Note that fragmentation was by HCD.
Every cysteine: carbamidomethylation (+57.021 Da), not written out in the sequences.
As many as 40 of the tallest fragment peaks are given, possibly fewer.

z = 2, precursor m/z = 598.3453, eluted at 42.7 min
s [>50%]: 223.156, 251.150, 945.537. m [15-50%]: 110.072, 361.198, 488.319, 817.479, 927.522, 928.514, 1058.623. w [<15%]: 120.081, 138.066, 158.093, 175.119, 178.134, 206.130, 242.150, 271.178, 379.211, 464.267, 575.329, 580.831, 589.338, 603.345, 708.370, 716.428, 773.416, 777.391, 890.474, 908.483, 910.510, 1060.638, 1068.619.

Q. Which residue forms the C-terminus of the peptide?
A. Arginine (R)

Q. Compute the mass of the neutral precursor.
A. 1194.676 Da, obtained as 2 × (m/z − 1.00728).

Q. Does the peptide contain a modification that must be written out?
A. No modification to report.

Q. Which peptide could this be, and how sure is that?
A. HIQTIDSLLR [99%]

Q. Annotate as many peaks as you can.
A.
110.072 → Imm-H
158.093 → y1-NH3
175.119 → y1
223.156 → a2
242.150 → int. IQ
251.150 → b2
271.178 → y2-NH3
361.198 → b3-H2O
379.211 → b3
464.267 → y8-H2O++
488.319 → y4
575.329 → b5-H2O
589.338 → prec-H2O++
603.345 → y5
708.370 → b6
716.428 → y6
777.391 → b7-H2O
817.479 → y7
890.474 → b8-H2O
908.483 → b8
927.522 → y8-H2O
928.514 → y8-NH3
945.537 → y8
1058.623 → y9

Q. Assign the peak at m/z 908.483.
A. m/z 908.483 represents b8, namely the first 8 residues (HIQTIDSL), charge 1+.

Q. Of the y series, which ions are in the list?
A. y1, y4, y5, y6, y7, y8 and y9.

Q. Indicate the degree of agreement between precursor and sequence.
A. theoretical_mz=598.3433; error=+3.3 ppm.